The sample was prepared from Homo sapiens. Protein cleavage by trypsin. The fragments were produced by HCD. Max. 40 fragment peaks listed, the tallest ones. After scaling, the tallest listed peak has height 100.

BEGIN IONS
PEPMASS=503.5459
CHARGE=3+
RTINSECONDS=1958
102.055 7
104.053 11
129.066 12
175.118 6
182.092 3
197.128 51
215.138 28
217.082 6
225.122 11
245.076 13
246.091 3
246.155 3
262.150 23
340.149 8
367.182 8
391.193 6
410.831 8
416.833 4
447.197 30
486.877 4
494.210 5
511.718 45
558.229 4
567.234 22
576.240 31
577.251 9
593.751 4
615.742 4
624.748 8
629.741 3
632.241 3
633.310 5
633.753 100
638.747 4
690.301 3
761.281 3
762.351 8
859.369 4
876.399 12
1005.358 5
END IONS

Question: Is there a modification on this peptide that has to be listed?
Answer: Yes. To be listed: carbamidomethylation on C6.

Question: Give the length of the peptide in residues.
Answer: The peptide has 12 residues.

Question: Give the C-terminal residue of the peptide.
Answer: Arginine (R).

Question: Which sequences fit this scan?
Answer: EIDEEC(+57.02)RGEESR
Probability correct: 0.99
Next best: none

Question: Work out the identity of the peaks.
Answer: {"102.055": "a1", "175.118": "y1", "215.138": "a2", "217.082": "ES internal", "225.122": "b2-18", "245.076": "DE internal", "262.150": "y2", "340.149": "b3-18", "367.182": "y6(2+)", "391.193": "y3", "447.197": "y7(2+)", "511.718": "y8(2+)", "567.234": "y9-18(2+)", "576.240": "y9(2+)", "577.251": "y5", "624.748": "y10-18(2+)", "633.753": "y10(2+)", "690.301": "y11(2+)"}

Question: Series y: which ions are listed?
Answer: y1, y2, y3, y5, y6, y7, y8, y9, y10 and y11.

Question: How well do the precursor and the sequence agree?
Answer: Error -3.3 ppm vs. calculated m/z 503.5476.

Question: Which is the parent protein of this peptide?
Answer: Actin filament-associated protein 1-like 2 (AFAP1L2, Q8N4X5), residues 718 to 729.

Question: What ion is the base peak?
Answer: The peak at m/z 633.753 belongs to y10(2+), i.e. the last 10 residues (DEECRGEESR), charge 2+.